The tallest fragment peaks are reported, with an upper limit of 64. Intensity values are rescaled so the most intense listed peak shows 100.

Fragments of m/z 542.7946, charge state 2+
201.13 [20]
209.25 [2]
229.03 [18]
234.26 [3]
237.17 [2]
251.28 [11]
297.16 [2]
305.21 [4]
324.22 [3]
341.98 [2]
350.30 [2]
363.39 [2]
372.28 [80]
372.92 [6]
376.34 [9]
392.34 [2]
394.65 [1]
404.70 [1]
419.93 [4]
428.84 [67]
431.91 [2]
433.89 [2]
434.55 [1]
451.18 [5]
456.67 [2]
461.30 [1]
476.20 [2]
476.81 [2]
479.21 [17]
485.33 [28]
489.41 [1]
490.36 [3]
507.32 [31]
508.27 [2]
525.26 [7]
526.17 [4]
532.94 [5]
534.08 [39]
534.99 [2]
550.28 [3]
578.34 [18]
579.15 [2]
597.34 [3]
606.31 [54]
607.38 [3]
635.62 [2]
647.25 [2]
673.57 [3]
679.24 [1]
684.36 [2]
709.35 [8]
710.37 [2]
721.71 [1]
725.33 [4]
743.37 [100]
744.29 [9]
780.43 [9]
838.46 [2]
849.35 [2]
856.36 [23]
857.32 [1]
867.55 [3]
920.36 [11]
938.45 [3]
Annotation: a2 or y2-NH3 at 201.13 | b2 at 229.03 | y3 at 305.21 | b3-H2O at 324.22 | y7^2 at 372.28 | y4 at 376.34 | y8^2 at 428.84 | a4 at 451.18 | b4 at 479.21 | y9^2 at 485.33 | y5 at 507.32 | y5 isotope at 508.27 | p-H2O^2 at 534.08 | a5 at 550.28 | b5 at 578.34 | b5 isotope at 579.15 | y6 at 606.31 | y6 isotope at 607.38 | b6 at 709.35 | b6 isotope at 710.37 | y7-H2O at 725.33 | y7 at 743.37 | y7 isotope at 744.29 | b7 at 780.43 | y8-H2O at 838.46 | b8-H2O at 849.35 | y8 at 856.36 | y8 isotope at 857.32 | b8 at 867.55 | b9-H2O at 920.36 | b9 at 938.45
Proposed sequence: DLIHVMASAK (99%)
PTMs: none; Error: -0.0 ppm; Intensity explained: 87%; Backbone bonds with an ion: 9 of 9; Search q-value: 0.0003; From protein: Fructose/tagatose bisphosphate aldolase (P0603C10.39-1, B9FSL7); Neutral mass: 1083.575 Da; Residues whose order the peaks leave open: none

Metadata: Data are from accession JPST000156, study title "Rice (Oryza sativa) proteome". The sample was prepared from Oryza sativa. Proteolysis was carried out with trypsin. What were the spectra measured on? LTQ Orbitrap. The fragment scans are low resolution (about ±0.5 m/z).